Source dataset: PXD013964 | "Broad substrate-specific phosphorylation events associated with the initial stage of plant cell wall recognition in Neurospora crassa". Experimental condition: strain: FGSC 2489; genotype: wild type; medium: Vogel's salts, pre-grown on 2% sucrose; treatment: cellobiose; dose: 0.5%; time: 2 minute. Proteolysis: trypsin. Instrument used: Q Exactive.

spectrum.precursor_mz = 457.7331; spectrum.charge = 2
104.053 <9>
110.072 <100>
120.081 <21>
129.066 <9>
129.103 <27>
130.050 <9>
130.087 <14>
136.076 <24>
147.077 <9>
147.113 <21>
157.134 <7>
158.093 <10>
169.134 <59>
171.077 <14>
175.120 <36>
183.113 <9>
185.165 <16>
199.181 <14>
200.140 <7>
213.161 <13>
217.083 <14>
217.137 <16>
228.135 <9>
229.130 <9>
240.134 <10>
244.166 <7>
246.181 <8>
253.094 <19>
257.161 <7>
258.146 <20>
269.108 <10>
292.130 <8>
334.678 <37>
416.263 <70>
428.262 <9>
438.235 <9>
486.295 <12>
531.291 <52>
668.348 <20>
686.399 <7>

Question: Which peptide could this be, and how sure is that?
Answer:
* TDLFYQK, 0.90

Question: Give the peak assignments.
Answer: 129.103 y1-H2O | 136.076 immonium Y | 147.113 y1 | 120.081 immonium F | 258.146 y2-NH3 | 217.083 b2 | 130.087 y1-NH3 | 438.235 y3 | 257.161 y2-H2O

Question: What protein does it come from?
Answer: Pre-mRNA splicing factor (NCU00348, Q7RZL7), residues 96 to 102.

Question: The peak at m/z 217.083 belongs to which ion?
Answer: You are looking at b2 at m/z 217.083, which corresponds to the first 2 residues (TD), charge 1+.

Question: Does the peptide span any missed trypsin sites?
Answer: No site was missed.

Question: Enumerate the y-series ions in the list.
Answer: y1 and y3.